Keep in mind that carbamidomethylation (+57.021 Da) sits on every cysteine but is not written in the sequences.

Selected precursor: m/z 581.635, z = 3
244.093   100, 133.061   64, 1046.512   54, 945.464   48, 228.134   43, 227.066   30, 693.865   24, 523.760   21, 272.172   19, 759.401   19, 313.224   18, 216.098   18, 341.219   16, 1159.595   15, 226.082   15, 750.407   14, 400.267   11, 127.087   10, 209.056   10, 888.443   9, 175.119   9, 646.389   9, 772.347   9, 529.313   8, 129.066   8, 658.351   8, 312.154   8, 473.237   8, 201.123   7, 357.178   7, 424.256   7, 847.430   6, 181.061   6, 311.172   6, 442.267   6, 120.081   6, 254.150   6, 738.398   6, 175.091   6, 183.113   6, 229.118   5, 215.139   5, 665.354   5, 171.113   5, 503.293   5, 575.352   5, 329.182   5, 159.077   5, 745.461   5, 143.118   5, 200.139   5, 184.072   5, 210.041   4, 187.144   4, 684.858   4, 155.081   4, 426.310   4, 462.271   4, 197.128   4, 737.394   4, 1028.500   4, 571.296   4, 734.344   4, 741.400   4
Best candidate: DQLGGLLTGETEEKPR, probability 99%
Modifications: none
Bonds covered: 13 of 15
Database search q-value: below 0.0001
Protein: Pseudouridine synthase (Pden_4142, A1B9L2)
Neutral mass: 1741.883 Da
Order not fixed by the main ion series: D1-Q2, G5-L6
What each peak is: y1 at 175.119 | y2 at 272.172 | y3 at 400.267 | y4 at 529.313 | y5 at 658.351 | y6 at 759.401 | y7 at 888.443 | y8 at 945.464 | y8²⁺ at 473.237 | y9 at 1046.512 | y9²⁺ at 523.760 | y10 at 1159.595 | y12²⁺ at 665.354 | y13²⁺ at 693.865 | y14²⁺ at 750.407 | b2 at 244.093 | b3 at 357.178 | y9-H2O at 1028.500 | y10-H2O²⁺ at 571.296 | y13-H2O²⁺ at 684.858 | b2-H2O at 226.082 | b2-NH3 at 227.066 | a2 at 216.098 | a3 at 329.182 | int. LG-CO at 143.118 | int. TG at 159.077 | int. LG at 171.113 | int. LT-CO at 187.144 | int. LT-H2O at 197.128 | int. LT at 215.139 | int. LGG at 228.134 | int. LGGL at 341.219
Another precursor seems to contribute: KGDTGSPEVQVAILSSR [z=3] - y5 at 575.352 | y6 at 646.389 | y7 at 745.461 | b8 at 772.347

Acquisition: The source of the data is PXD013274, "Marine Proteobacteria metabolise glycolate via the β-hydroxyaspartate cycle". Biological source: Paracoccus denitrificans PD1222. Recorded for this sample: strain: PD1222; material: cells; time: mid-exponential phase; extract: SDS lysate, tryptic peptides (SP3). The peptides result from digestion with trypsin. Data were collected on Q Exactive.